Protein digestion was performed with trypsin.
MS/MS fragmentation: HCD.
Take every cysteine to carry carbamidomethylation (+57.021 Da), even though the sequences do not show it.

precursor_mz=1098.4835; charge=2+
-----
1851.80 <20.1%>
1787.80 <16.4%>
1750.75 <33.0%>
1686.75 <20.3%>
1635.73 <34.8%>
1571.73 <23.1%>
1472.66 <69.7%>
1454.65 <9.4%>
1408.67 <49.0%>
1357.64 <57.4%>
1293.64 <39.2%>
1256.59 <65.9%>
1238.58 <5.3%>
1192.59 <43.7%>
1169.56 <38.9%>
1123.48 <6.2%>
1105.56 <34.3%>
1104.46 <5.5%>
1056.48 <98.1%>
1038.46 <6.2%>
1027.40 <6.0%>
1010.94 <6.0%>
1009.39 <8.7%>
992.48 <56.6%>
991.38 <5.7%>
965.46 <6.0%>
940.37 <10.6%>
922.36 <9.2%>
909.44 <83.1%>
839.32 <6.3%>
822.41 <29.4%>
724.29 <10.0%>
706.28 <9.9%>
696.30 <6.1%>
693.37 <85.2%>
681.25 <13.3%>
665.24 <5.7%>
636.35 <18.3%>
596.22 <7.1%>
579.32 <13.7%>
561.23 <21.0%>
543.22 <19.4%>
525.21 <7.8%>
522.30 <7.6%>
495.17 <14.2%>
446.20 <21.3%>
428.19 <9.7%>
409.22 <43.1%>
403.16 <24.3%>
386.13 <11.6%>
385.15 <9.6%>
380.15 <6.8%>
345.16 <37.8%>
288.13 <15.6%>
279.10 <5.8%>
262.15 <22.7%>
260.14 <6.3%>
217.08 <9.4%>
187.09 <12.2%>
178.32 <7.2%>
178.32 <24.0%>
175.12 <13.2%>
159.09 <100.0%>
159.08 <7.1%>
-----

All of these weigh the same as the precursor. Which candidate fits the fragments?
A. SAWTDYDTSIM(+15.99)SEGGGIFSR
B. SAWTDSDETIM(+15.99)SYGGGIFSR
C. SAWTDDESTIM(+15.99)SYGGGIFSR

Option A. Tally of matched b and y ions: 25 for A, 14 for B and 14 for C.

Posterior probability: 99%
Explained peaks:
b2: 159.08
W immonium: 159.09
y1: 175.12
int TD: 217.08
int WT-CO: 260.14
y2: 262.15
int DY: 279.10
int WT: 288.13
b3: 345.16
int TDY: 380.15
int WTD-H2O: 385.15
int WTD: 403.16
y3: 409.22
b4-H2O: 428.19
b4: 446.20
int TDYD: 495.17
y4: 522.30
b5-H2O: 543.22
b5: 561.23
y5: 579.32
y6: 636.35
y7: 693.37
a6: 696.30
b6-H2O: 706.28
b6: 724.29
y8: 822.41
b7: 839.32
y9: 909.44
b8-H2O: 922.36
b8: 940.37
y10-CH4SO: 992.48
b9-H2O: 1009.39
y18-NH3^2: 1010.94
b9: 1027.40
y10-H2O: 1038.46
y10: 1056.48
y11-CH4SO: 1105.56
y11: 1169.56
y12-CH4SO: 1192.59
y12-H2O: 1238.58
y12: 1256.59
y13-CH4SO: 1293.64
y13: 1357.64
y14-CH4SO: 1408.67
y14-H2O: 1454.65
y14: 1472.66
y15-CH4SO: 1571.73
y15: 1635.73
y16-CH4SO: 1686.75
y16: 1750.75
y17-CH4SO: 1787.80
y17: 1851.80